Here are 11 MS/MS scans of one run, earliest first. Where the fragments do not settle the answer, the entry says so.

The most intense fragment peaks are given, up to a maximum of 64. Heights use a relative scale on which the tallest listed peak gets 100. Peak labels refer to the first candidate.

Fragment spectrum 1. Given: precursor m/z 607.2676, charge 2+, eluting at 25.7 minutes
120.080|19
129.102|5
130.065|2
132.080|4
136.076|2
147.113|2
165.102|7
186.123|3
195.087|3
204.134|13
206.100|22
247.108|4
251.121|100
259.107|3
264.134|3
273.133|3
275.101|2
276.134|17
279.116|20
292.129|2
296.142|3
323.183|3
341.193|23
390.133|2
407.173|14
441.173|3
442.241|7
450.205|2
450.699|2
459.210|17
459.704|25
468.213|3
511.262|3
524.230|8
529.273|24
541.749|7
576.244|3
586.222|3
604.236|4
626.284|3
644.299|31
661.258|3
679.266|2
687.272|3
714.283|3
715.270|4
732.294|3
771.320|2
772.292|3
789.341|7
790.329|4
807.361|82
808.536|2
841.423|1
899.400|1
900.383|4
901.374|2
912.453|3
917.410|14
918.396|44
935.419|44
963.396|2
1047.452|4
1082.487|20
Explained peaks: no assignments
Hits: unassigned

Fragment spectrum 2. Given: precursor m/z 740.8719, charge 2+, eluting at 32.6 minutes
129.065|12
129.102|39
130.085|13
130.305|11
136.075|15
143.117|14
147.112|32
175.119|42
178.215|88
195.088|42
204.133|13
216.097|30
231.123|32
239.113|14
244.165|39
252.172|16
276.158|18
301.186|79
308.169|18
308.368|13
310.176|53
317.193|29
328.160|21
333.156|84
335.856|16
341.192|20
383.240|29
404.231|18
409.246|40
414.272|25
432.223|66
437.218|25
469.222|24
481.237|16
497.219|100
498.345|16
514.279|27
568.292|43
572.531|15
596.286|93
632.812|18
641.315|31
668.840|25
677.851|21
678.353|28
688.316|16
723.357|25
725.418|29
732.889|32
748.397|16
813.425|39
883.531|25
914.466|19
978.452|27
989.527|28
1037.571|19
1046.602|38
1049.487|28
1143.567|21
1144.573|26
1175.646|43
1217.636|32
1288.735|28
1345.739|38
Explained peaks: no assignments
Hits: no peptide assigned

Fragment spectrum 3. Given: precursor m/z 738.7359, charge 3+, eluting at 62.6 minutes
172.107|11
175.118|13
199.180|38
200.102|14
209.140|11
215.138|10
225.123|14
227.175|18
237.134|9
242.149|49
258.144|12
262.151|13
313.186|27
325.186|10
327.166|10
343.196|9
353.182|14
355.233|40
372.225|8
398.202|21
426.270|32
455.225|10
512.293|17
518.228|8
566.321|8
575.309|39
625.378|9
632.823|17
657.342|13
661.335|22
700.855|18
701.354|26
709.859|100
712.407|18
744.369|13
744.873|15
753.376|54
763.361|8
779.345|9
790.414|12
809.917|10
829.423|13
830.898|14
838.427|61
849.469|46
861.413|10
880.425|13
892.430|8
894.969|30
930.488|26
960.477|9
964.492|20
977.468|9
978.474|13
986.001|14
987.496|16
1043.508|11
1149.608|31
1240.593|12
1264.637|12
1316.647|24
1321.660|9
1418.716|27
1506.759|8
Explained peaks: no assignments
Hits: unknown

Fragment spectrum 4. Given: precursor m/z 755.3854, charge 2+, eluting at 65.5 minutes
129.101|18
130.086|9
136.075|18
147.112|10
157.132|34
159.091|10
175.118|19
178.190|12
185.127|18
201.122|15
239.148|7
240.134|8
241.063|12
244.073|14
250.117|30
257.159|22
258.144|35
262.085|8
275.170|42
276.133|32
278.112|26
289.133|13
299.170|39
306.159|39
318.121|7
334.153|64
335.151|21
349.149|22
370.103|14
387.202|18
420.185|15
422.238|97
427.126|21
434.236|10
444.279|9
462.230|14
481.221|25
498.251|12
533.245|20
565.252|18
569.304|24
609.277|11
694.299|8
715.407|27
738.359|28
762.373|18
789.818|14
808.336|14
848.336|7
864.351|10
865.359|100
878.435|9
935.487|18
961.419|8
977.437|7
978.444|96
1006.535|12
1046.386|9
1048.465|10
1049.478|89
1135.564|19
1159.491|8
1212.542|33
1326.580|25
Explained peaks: no assignments
Hits: unknown

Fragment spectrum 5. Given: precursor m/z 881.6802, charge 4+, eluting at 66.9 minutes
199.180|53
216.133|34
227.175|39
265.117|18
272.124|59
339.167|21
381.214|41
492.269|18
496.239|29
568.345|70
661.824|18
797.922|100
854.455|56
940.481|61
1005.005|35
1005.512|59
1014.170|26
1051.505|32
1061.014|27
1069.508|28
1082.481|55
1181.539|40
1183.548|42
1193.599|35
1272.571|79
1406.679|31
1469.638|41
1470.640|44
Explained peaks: no assignments
Hits: unidentified

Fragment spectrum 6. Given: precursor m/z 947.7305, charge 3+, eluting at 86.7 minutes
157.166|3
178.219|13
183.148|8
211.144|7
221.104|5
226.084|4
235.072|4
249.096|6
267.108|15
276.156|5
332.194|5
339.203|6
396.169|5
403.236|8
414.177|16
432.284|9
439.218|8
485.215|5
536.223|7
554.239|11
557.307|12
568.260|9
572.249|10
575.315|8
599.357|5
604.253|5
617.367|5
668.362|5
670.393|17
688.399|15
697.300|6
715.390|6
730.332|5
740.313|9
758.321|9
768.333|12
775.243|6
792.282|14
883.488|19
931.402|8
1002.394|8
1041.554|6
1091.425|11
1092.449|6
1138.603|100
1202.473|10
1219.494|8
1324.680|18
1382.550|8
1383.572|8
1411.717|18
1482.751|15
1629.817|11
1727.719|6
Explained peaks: 276.156 y2 +EK, 439.218 y3 +Y, 568.260 y4 +E, 697.300 y5 +E, 768.333 y6 +A, 931.402 y7 +Y, 1091.425 y8 +C[Carbamidomethyl], 1219.494 y9 +Q, 1382.550 y10 +Y, 235.072 b2 +SM[Oxidation], 792.282 b7, 1202.473 y9-17, 775.243 b7-17
Hits:
1. SM[Oxidation]DEANQPLLTDQYQC[Carbamidomethyl]YAEEYEK, secure, 99%
Intensity explained: 19%
Residues the ladder does not order: S1-M2, D3-Q7, P8-Q13, E22-K23

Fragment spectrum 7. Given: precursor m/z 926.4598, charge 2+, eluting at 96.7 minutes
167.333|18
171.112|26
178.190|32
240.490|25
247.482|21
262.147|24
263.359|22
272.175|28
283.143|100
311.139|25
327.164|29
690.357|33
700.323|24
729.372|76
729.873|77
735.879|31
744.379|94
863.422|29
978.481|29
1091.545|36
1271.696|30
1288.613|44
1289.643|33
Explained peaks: no assignments
Hits: unknown

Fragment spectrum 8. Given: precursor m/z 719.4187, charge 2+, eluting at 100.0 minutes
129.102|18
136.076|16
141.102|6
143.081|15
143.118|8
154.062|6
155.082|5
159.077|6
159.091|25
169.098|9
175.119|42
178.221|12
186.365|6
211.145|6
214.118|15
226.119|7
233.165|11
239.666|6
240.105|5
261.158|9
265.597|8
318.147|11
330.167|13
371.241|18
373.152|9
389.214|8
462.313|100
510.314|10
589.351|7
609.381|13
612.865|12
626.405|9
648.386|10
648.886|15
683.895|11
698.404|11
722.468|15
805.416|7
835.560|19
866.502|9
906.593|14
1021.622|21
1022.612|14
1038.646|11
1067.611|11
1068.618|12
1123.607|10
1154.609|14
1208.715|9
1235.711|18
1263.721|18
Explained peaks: no assignments
Hits: not identified

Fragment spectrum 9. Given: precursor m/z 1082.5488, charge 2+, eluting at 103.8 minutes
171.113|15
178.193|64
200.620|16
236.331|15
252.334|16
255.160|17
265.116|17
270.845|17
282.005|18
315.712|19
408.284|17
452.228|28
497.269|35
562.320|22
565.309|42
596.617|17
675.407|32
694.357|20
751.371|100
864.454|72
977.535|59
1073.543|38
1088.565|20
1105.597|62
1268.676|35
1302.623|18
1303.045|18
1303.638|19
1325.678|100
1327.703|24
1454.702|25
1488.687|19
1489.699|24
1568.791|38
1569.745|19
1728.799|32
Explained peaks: no assignments
Hits: not identified

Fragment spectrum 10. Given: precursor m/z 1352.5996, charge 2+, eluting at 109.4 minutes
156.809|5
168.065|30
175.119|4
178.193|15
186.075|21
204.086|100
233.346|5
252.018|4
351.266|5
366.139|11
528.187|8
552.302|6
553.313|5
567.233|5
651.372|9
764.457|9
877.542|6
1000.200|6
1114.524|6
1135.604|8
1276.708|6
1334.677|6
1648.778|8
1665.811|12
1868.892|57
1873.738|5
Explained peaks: no assignments
Hits: unassigned

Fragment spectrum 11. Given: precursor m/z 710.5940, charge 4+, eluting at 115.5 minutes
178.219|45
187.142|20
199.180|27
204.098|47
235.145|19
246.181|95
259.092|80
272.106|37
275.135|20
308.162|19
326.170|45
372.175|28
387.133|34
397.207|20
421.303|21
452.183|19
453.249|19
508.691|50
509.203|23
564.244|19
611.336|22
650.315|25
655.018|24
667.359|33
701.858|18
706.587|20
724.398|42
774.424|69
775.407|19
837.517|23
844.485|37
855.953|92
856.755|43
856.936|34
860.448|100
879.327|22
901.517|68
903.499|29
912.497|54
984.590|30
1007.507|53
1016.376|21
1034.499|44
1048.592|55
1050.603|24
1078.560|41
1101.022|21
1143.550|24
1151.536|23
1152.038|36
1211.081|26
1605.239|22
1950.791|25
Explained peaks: no assignments
Hits: not identified

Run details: Sampled organism(s): Homo sapiens. Experimental condition: material: retinal pigment epithelium, organelle-enriched fraction; clinical group: early AMD (Minnesota Grading System stage 2). The proteins had been digested by trypsin. Measured on Orbitrap Fusion Lumos.